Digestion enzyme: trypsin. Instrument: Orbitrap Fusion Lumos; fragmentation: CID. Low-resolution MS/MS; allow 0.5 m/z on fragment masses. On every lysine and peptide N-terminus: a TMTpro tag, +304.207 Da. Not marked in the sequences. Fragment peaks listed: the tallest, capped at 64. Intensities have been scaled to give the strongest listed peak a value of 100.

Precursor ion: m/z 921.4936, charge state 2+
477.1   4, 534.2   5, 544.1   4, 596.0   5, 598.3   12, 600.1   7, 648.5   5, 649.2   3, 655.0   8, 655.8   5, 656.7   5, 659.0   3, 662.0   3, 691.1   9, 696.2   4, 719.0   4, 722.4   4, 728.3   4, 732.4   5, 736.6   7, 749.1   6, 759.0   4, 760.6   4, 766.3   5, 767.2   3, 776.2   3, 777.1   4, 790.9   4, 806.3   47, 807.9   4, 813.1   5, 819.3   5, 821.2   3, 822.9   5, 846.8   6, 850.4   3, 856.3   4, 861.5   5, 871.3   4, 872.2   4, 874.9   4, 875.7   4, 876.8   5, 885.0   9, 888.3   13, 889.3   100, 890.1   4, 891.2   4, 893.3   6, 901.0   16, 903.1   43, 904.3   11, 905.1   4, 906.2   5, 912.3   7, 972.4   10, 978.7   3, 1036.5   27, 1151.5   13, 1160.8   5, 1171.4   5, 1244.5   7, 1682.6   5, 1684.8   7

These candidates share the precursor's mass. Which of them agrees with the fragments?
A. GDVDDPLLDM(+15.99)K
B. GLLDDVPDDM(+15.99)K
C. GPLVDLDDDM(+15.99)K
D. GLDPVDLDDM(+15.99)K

Option A. b and y ions with a match: 8 for A, 2 for B, 3 for C and 3 for D.

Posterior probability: 90%
Fragment assignments:
598.3: y2
1036.5: y6
1151.5: y7
477.1: b2
691.1: b4
806.3: b5
1244.5: b9